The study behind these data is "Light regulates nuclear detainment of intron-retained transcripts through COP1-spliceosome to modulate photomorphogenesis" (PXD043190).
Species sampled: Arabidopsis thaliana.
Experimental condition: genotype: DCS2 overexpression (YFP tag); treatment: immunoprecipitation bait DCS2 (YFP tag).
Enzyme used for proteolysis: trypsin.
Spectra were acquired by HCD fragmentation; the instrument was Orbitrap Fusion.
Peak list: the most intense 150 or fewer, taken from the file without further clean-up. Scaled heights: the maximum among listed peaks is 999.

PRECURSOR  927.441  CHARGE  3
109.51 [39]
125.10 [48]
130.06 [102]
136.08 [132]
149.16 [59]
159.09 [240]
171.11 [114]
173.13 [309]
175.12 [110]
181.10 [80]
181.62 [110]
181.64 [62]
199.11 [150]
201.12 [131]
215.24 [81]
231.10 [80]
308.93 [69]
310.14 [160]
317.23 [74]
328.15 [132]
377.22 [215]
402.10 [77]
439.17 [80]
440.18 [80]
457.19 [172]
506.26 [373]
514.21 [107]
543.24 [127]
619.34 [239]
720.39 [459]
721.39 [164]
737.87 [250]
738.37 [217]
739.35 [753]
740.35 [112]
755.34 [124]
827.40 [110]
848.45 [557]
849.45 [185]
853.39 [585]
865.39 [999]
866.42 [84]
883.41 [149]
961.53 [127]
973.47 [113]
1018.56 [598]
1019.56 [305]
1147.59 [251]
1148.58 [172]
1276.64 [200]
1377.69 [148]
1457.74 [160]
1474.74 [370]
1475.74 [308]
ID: SIGSTDITDTWEPTEEGLQTIETTR
Reliability: 99%
Formula: C117H186N30O48
Backbone bonds with an ion: 13 of 24
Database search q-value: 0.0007
Precursor neutral mass: 2779.301 Da
Residues whose order the peaks leave open: S1-I2, G3-E12
Identified fragments: y1 at 175.12, y3 at 377.22, y4 at 506.26, y5 at 619.34, y6 at 720.39, y7 at 848.45, y8 at 961.53, y9 at 1018.56, y10 at 1147.59, y11 at 1276.64, y12 at 1377.69, y13 at 1474.74, y13²⁺ at 737.87, b2 at 201.12, b6-H2O at 543.24, a2 at 173.13, internal IG at 171.11, internal PT-H2O at 181.10, internal PT at 199.11, internal TE at 231.10, internal EPT-H2O at 310.14, internal EPT at 328.15, internal EPTE at 457.19, internal PTEEG at 514.21, Imm-W at 159.09, y6 iso1 at 721.39, y13²⁺ iso1 at 738.37, y7 iso1 at 849.45, y9 iso1 at 1019.56, y13 iso1 at 1475.74